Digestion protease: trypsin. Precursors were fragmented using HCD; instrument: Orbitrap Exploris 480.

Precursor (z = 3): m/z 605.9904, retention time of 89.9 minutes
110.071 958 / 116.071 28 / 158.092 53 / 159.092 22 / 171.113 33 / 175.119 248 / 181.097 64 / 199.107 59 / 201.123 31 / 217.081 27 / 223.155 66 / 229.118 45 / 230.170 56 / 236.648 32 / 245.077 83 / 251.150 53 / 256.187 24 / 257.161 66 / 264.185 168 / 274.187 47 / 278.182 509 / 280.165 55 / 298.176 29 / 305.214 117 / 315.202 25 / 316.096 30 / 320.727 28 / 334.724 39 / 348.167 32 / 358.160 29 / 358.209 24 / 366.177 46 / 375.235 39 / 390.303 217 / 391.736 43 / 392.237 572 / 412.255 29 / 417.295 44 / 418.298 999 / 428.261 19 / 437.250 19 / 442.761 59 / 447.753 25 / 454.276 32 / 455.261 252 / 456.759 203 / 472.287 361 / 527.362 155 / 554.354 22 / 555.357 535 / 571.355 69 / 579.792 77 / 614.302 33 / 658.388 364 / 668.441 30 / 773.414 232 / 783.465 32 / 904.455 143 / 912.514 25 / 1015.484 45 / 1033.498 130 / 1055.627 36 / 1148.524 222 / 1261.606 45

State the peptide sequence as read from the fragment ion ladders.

Neutral precursor mass: 1814.949 Da, from m/z 605.9904 at charge 3+.

y ions: C-terminus first, starting mass water plus a proton (19.018):
y1 175.119: +156.101 = R
y2 274.187: +99.068 = V
y3 375.235: +101.048 = T
y4 472.287: +97.052 = P
y5 571.355: +99.068 = V
y6 658.388: +87.033 = S
y7 773.414: +115.026 = D
y8 904.455: +131.041 = M
y9 1033.498: +129.043 = E
y10 1148.524: +115.026 = D
y11 1261.606: +113.082 = L/I
From the final y ion to the whole peptide (MH+): 554.35 = possibly H + L/I, after taking off the terminal +304.21

Series: b; read from: N-terminus; start: a proton (1.007):
b1 418.298: +417.291 = L/I with the terminal +304.21
b2 555.357: +137.059 = H
b3 668.441: +113.084 = L/I
b4 783.465: +115.024 = D
b5 912.514: +129.049 = E

Record: peptide [TMTpro]-LHIDEMDSVPTVR, matched; mass 1814.952 Da, calculated. Note that the steps do not separate L from I.

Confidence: 0.99
Fragment annotation:
mz,ion
110.071,imm(H)
158.092,y1-17
171.113,internal PT-28
175.119,y1
181.097,internal PT-18
199.107,internal PT
201.123,internal TV
217.081,internal DE-28
223.155,internal HI-28
229.118,internal ID
236.648,y4^2
245.077,internal DE
251.150,internal HI
257.161,y2-17
274.187,y2
278.182,b2^2
280.165,internal VPT-18
298.176,internal VPT
305.214,whole tag
334.724,b3^2
358.160,internal IDE
358.209,y3-17
366.177,internal HID
375.235,y3
390.303,a1
392.237,b4^2
418.298,b1
447.753,b5-18^2
454.276,y4-18
455.261,y4-17
456.759,b5^2
472.287,y4
527.362,a2
555.357,b2
571.355,y5
579.792,b7^2
614.302,b8-18^2
658.388,y6
668.441,b3
773.414,y7
783.465,b4
904.455,y8
912.514,b5
1015.484,y9-18
1033.498,y9
1148.524,y10
1261.606,y11